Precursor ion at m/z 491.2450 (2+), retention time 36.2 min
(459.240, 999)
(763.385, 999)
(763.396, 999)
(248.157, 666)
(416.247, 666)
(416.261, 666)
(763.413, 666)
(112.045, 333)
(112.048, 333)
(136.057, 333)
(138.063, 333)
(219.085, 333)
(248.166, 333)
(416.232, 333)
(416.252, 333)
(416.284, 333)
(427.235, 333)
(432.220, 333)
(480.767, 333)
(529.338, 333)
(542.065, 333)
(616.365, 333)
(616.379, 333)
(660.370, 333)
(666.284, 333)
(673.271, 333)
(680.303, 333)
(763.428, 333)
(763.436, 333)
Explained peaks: {"248.157": "y2 +TK", "416.252": "y4 +PA", "529.338": "y5 +L", "616.365": "y6 +S", "763.396": "y7 +M[+15.9949]", "459.240": "prec-CH4SO^2"}
Peptide candidates:
#1 AM[+15.9949]M[+15.9949]SLPATK 0.99
Modifications: oxidation on M2 and oxidation on M3; Elemental formula: C40H72N10O14S2; Matched intensity: 28%; From protein: Chorismate synthase (CHLRE_03g145747v5, A0A2K3DVB7); Location: 265-273; Taxon: Chlamydomonas reinhardtii; Observed mass: 980.475 Da; Residues whose order the peaks leave open: A1-M2, P6-A7, T8-K9

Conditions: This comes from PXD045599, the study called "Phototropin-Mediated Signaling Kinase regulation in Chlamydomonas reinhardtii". Sample source (organism): Chlamydomonas reinhardtii. Digestion was done with trypsin. Spectra from TripleTOF 5600.